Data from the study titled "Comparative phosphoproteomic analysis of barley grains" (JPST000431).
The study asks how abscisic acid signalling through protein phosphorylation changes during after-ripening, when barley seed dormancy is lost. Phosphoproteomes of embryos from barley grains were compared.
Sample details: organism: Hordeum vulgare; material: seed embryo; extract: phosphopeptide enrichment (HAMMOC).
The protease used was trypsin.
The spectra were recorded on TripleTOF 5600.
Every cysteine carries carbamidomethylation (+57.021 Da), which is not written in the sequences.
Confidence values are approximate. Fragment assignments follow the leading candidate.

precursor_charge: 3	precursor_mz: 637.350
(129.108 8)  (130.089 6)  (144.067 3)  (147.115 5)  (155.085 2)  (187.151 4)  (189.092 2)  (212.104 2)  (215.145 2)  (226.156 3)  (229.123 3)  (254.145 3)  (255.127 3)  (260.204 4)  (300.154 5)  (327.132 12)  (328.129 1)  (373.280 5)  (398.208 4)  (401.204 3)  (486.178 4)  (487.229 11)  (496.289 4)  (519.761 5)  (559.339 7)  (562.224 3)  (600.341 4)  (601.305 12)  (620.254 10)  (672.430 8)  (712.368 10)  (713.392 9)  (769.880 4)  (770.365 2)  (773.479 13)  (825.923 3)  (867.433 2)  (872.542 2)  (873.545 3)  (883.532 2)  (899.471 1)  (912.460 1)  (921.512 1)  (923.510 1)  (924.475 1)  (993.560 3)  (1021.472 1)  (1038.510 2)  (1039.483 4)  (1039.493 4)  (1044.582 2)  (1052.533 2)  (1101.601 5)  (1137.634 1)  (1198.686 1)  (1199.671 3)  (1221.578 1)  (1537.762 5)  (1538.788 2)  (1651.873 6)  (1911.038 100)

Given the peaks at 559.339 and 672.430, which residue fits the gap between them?
A gap of 113.091 fits leucine or isoleucine (L/I), residue mass 113.084.

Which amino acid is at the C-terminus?
Lysine, i.e. K.

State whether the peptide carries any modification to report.
No, nothing to report.

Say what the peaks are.
147.115 y1+ | 373.280 y3+ | 559.339 y5+ | 672.430 y6+ | 773.479 y7+ | 872.542 y8+ | 1044.582 y10+ | 1101.601 y11+ | 1198.686 y12+ | 487.229 b4+ | 712.368 b6+ | 1038.510 b10+ | 519.761 b10++ | 1537.762 b15+ | 825.923 b16++ | 1021.472 b10-NH3+ | 1221.578 b12-NH3+ | 212.104 internal PGG | 300.154 internal LGE | 327.132 internal PGGD | 401.204 internal TLGE

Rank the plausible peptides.
1. DTNRPKPGGDVTLGELLK: very high, 99%